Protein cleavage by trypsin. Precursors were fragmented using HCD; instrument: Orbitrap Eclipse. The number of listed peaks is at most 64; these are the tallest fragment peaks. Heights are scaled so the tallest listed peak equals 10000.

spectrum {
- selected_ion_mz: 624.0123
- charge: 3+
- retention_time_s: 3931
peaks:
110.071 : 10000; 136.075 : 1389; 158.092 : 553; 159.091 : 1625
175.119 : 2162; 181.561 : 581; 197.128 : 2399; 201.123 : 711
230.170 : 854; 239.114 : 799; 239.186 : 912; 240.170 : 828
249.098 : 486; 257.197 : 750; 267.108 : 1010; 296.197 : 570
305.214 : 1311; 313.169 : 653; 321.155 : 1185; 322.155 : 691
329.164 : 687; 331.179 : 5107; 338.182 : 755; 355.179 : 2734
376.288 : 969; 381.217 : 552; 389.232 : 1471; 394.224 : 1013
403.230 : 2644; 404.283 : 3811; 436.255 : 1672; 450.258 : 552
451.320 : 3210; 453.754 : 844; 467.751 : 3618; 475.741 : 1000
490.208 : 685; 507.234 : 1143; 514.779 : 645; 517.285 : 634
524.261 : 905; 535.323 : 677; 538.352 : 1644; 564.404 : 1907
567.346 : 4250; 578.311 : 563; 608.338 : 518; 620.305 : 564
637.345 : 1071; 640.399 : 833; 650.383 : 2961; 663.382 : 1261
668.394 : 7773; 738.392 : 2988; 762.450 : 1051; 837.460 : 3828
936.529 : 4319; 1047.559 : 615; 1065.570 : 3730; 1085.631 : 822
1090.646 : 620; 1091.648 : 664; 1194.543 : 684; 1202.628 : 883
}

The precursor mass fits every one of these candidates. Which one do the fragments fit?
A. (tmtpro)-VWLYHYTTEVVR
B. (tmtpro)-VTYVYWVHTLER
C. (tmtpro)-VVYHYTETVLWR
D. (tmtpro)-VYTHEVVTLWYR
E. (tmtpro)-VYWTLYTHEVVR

Best fit: D

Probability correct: 0.99
Ion assignments: 110.071 imm(H) | 136.075 imm(Y) | 158.092 y1-17 | 159.091 imm(W) | 175.119 y1 | 201.123 int. VT | 239.114 int. TH | 249.098 int. HE-18 | 267.108 int. HE | 305.214 intact tag | 321.155 y2-17 | 338.182 y2 | 376.288 a1 | 394.224 b4-18(2+) | 403.230 b4(2+) | 404.283 b1 | 467.751 b5(2+) | 507.234 y3-17 | 517.285 b6(2+) | 524.261 y3 | 567.346 b2 | 608.338 b8-18(2+) | 637.345 y4 | 640.399 a3 | 650.383 b3-18 | 668.394 b3 | 738.392 y5 | 837.460 y6 | 936.529 y7 | 1047.559 y8-18 | 1065.570 y8 | 1202.628 y9